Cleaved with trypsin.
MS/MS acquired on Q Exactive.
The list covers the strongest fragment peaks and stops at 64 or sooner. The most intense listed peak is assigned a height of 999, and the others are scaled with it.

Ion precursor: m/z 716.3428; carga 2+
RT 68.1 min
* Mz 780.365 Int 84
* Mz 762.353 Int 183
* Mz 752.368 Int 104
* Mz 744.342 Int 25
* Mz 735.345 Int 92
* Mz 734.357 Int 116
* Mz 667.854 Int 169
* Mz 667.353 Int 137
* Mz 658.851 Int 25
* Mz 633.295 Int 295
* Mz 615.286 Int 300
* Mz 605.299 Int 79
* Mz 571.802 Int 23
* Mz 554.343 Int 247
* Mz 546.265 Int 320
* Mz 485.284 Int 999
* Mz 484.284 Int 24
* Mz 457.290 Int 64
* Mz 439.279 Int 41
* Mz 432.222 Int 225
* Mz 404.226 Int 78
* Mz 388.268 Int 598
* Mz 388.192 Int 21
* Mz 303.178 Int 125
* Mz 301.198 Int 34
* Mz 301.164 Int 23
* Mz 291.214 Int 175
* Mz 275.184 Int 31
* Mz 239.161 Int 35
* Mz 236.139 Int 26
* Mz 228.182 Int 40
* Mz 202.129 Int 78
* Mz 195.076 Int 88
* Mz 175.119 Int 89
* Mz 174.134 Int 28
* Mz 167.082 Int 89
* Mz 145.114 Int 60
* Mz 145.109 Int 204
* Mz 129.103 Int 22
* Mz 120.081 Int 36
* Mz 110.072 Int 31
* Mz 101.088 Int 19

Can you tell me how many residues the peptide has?
Its length is 10 residues.

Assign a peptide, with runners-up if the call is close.
(itraq4)-GTENSFPS(ph)PK(itraq4) (secure, 99%)

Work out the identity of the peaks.
m/z 120.081: immonium F
m/z 145.109: intact tag
m/z 174.134: a1
m/z 202.129: b1
m/z 275.184: a2
m/z 291.214: y1
m/z 303.178: b2
m/z 388.268: y2
m/z 404.226: a3
m/z 432.222: b3
m/z 457.290: y3-H3PO4
m/z 546.265: b4
m/z 554.343: y4-H3PO4
m/z 605.299: a5
m/z 615.286: b5-H2O
m/z 633.295: b5
m/z 667.353: precursor-H3PO4^2
m/z 667.854: precursor-H3PO4^2 isotope
m/z 752.368: a6
m/z 762.353: b6-H2O
m/z 780.365: b6